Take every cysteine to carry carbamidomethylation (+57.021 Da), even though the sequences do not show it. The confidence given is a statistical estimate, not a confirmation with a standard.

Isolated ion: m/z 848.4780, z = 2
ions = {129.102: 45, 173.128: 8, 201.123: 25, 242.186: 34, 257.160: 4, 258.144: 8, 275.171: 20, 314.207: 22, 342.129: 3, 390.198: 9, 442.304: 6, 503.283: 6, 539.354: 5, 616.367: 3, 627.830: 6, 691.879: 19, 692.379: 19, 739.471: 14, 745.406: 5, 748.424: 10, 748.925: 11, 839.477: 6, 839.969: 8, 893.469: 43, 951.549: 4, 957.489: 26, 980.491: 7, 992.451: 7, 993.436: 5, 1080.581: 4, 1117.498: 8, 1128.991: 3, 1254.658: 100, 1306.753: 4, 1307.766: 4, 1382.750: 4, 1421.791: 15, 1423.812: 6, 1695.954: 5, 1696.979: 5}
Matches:
* SIIKPTVPDEIIDQK (prob. 0.99)
Modifications: none
Formula: C76H130N18O25
Error: -2.4 ppm
Bonds covered: 10 of 14
Source protein: Advillin (AVIL, O75366)
Residues: 231-245
Taxon: Homo sapiens
Precursor neutral mass: 1694.941 Da
Order not fixed by the main ion series: S1-I2, T6-V7, P8-D9, Q14-K15
Assignments:
  275.171 y2 +QK
  390.198 y3 +D
  503.283 y4 +I
  616.367 y5 +I
  745.406 y6 +E
  957.489 y8 +PD
  1254.658 y11 +PTV
  627.830 y11^2+
  1382.750 y12 +K
  691.879 y12^2+
  748.424 y13^2+ +I
  201.123 b2 +SI
  314.207 b3 +I
  442.304 b4 +K
  539.354 b5 +P
  739.471 b7 +TV
  951.549 b9 +PD
  1306.753 b12 +EII
  1421.791 b13 +D
  129.102 y1-18
  257.160 y2-18
  258.144 y2-17
  173.128 a2
  839.477 p-18^2+
  839.969 p-17^2+
  1695.954 p
  242.186 IK internal
  342.129 PDE internal
  692.379 y12^2+ isotope
  748.925 y13^2+ isotope
  1307.766 b12 isotope

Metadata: Biological source: Homo sapiens. Protease for the digest: trypsin. Note that fragmentation was by HCD.